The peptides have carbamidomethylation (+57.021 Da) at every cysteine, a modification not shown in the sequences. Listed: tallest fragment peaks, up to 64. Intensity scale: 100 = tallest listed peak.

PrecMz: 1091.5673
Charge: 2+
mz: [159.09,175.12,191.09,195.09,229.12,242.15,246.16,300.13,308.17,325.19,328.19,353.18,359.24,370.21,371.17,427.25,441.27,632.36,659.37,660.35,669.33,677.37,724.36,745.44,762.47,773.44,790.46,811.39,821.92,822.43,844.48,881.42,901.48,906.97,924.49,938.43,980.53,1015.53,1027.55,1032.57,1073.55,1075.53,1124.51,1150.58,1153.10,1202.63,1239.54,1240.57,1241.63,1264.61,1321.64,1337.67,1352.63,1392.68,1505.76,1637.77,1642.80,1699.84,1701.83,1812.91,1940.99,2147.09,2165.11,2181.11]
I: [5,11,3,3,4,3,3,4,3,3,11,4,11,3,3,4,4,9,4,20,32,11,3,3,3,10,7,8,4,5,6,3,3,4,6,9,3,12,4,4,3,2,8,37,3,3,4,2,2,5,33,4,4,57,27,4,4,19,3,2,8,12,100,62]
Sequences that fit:
1. QLGALGHIAGNPELSYSDLAR (prob. 0.99)
PTMs: none
Molecular formula: C95H152N28O31
Calculated monoisotopic mass: 2181.1178 Da
Share of listed intensity explained: 51%
Neutral mass: 2181.120 Da
Order taken from the database: G3-A4, P12-E13, Y16-D18
Peak labels: 175.12 (y1), 195.09 (internal GH), 229.12 (internal DL), 242.15 (b2), 246.16 (y2), 308.17 (internal LGH), 353.18 (b4-NH3), 359.24 (y3), 370.21 (b4), 659.37 (b7-H2O), 660.35 (b7-NH3), 677.37 (b7), 724.36 (y6), 762.47 (a8), 773.44 (b8-NH3), 790.46 (b8), 811.39 (y7), 821.92 (y15++), 844.48 (b9-NH3), 906.97 (y17++), 924.49 (y8), 1015.53 (b11-NH3), 1027.55 (y20++), 1032.57 (b11), 1150.58 (y10), 1241.63 (b13-NH3), 1264.61 (y11), 1321.64 (y12), 1392.68 (y13), 1505.76 (y14), 1699.84 (y16), 1812.91 (y17), 1940.99 (y19)

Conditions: Sample from Streptomyces rimosus subsp. rimosus. Conditions of this sample: material: cells. The protein sample was treated with trypsin for digestion. The mass spectrometer used for acquisition was Q Exactive HF. The peak lists were processed by MaxQuant, which moves fragments of known charge to their 1+ m/z.